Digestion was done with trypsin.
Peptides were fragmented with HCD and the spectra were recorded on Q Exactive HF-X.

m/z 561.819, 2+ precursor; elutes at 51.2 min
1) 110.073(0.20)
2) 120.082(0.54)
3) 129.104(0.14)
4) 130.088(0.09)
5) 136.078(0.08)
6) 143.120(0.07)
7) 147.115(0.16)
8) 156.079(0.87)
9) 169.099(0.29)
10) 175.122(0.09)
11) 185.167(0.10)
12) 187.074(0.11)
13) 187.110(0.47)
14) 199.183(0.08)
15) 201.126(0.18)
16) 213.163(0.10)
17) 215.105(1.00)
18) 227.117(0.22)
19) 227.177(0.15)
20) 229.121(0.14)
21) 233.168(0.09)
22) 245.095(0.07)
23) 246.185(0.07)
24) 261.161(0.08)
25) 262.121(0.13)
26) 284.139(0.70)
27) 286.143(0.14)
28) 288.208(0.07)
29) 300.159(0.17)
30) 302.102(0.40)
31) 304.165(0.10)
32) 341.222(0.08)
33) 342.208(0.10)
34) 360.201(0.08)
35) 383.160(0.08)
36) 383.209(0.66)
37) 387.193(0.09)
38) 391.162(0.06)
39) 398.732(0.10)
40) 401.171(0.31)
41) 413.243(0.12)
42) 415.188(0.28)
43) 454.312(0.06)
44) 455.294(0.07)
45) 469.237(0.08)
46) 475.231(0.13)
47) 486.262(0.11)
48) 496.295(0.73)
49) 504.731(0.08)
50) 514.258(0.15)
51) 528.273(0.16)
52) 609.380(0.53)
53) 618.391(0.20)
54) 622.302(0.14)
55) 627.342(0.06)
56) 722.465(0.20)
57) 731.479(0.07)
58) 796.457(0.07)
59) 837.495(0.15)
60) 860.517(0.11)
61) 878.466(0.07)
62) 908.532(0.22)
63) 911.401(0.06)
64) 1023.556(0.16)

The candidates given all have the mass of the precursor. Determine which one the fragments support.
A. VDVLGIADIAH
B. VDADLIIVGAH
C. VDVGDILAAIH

Answer: B

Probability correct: 0.99
What each peak is: y1 (156.079), y2 (227.117), y3 (284.139), y4 (383.209), y5 (496.295), y6 (609.380), y7 (722.465), y8 (837.495), y9 (908.532), y10 (1023.556), b2 (215.105), b3 (286.143), b4 (401.171), b5 (514.258), b6 (627.342), b4-H2O (383.160), a2 (187.110), a5 (486.262), int IV-CO (185.167), int DA (187.074), int LI-CO (199.183), int DL-CO (201.126), int IV (213.163), int LI (227.177), int DL (229.121), int ADL (300.159), int DAD (302.102), int IVGA (341.222), int DLI (342.208), int ADLI (413.243), int DADL (415.188), int DLII (455.294), immonium H (110.073)